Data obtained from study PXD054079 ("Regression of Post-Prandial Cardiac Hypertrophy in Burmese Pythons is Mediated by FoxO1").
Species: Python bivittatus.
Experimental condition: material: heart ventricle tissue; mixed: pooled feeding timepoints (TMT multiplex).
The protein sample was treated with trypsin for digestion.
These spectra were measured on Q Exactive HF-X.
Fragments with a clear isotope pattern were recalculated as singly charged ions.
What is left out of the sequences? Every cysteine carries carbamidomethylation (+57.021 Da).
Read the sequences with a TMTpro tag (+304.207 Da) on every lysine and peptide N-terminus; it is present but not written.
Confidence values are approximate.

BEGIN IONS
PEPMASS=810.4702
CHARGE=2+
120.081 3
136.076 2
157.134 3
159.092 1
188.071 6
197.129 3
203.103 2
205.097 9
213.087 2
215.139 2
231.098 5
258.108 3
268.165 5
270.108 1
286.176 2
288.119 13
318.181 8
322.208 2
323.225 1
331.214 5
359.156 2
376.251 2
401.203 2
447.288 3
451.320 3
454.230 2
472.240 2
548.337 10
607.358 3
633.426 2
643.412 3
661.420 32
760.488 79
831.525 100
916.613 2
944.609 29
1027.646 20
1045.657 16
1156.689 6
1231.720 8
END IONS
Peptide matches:
1. AATIVAITEGALW (confidence 0.99)
Formula: C69[13C]7H123N15[15N]2O21; Theoretical neutral mass: 1618.9255 Da; Bond coverage: 11 of 12; From protein: cAMP-dependent protein kinase type II-alpha regulatory subunit (PRKAR2A, A0A9F2R5D9); Protein positions: 219-231; Organism: Python bivittatus; Neutral mass: 1618.926 Da; Residues the ladder does not order: E9-G10
Assignments:
imm(W): 159.092
internal TI-H2O: 197.129
internal TE-CO: 203.103
y1: 205.097
internal TE-H2O: 213.087
internal TI: 215.139
internal TE: 231.098
internal EGA: 258.108
internal ATI-H2O: 268.165
internal TEG-H2O: 270.108
internal ATI: 286.176
internal TEG: 288.119
y2: 318.181
internal TEGA: 359.156
b1: 376.251
internal ITEG: 401.203
b2: 447.288
b3: 548.337
a4: 633.426
b4-H2O: 643.412
b4: 661.420
b5: 760.488
b6: 831.525
a7: 916.613
b7: 944.609
b8-H2O: 1027.646
b8: 1045.657
b9-H2O: 1156.689
b10: 1231.720